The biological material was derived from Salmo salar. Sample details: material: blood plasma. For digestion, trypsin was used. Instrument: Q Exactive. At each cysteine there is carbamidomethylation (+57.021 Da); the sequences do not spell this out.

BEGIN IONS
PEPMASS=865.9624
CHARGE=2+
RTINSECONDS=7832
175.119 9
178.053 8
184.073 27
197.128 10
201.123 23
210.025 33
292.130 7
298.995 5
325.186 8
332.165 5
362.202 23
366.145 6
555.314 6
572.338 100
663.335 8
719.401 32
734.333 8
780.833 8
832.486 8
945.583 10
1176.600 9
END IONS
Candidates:
#1 ISMFSGYLLFPINTK, probability 0.99
Theoretical neutral mass: 1729.9113 Da
Mass error: -0.6 ppm
Explained intensity: 65%
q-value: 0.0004
Protein match: Cerebellin-2 (LOC123727253, A0ABM3CYA5)
Position in protein: 215-229
Observed mass: 1729.910 Da
Annotation: 572.338 (y5), 719.401 (y6), 362.202 (y3), 201.123 (b2), 945.583 (y8), 325.186 (internal PIN), 832.486 (y7), 292.130 (internal FSG), 366.145 (internal SMF), 555.314 (y5-NH3), 332.165 (b3)